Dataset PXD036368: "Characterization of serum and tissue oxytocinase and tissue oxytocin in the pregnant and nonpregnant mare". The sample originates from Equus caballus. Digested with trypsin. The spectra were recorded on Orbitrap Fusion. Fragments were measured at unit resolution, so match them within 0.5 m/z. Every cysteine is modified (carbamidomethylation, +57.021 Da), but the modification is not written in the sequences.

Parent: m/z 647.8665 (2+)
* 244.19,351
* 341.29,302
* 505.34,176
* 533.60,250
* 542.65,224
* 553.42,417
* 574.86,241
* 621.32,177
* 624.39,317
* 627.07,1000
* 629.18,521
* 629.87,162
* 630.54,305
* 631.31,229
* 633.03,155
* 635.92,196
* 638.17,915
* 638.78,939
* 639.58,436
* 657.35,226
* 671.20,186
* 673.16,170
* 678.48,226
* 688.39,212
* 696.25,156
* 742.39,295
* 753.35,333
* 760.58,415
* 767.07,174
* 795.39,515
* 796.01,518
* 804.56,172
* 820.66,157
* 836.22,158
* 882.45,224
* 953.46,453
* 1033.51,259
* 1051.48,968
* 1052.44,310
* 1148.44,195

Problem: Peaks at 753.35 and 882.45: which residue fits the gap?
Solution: The gap amounts to 129.10; the matching residue is glutamate (E) at residue mass 129.04.

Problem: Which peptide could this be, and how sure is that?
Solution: EVIAEEAPIVPK
Estimated probability: 0.99

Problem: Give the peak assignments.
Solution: {"y2": 244.19, "y5": 553.42, "y6": 624.39, "precursor-H2O++": 638.78, "b6": 671.20, "b7": 742.39, "y7": 753.35, "y8": 882.45, "y9": 953.46, "b10-H2O": 1033.51, "b10": 1051.48, "b10 iso1": 1052.44, "b11": 1148.44}